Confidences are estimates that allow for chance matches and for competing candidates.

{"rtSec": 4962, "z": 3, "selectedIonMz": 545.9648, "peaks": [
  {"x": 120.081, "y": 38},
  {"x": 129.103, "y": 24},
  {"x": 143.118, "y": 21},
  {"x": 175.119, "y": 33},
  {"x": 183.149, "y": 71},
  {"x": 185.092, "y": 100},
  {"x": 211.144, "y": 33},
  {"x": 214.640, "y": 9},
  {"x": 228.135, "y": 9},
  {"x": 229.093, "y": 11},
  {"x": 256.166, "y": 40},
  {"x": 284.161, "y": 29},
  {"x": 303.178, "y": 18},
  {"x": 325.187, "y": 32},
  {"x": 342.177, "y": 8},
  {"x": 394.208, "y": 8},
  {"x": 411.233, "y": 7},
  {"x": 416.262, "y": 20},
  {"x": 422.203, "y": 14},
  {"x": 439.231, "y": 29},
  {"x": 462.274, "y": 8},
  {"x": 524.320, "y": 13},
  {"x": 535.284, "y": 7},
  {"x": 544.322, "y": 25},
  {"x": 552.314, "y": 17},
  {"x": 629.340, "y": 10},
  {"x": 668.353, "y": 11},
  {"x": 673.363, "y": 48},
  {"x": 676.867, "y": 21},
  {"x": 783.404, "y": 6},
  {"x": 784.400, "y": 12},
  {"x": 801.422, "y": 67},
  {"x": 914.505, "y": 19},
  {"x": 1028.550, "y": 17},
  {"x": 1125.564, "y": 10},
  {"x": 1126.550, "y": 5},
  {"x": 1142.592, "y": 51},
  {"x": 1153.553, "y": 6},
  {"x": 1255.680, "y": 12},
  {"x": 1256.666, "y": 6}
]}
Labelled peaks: y1 +R (175.12) | y2 +Q (303.18) | y3 +L (416.26) | y4 +Q (544.32) | y5 +E (673.36) | y6 +Q (801.42) | y7 +L (914.51) | y8 +N (1028.55) | y9 +N (1142.59) | y10 +L (1255.68) | y11++ +P (676.87) | b2 +[+42.0106]-AA (185.09) | b3 +V (284.16) | y6-H2O (783.40) | y6-NH3 (784.40) | y9-NH3 (1125.56) | y11-NH3++ (668.35) | a3 (256.17) | int PL-CO (183.15) | int PL (211.14) | int LN (228.14) | int NN (229.09) | int PLN (325.19) | int LNN (342.18) | int PLNN (439.23) | int PLNNL (552.31)
Likeliest peptide: [+42.0106]-AAVPLNNLQEQLQR, 99%
Modifications: acetylation on the N-terminus; Molecular formula: C70H118N22O23; Calculated monoisotopic mass: 1634.8740 Da; Precursor mass error: -0.9 ppm; Cleavages seen: 12 of 13; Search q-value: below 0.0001; Protein match: RecQ-like DNA helicase BLM (Blm, O88700); Stretches of unproven order: A1-A2

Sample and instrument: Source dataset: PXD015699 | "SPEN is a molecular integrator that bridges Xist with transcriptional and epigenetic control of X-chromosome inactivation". Material from Mus musculus was analysed. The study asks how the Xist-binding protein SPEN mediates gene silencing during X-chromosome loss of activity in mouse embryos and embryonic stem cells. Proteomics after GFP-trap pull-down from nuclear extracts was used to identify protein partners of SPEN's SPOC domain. Sample conditions: material: nuclear extract; extract: GFP-trap immunoprecipitate. The sample was digested using trypsin. Measured on Q Exactive HF-X (HCD).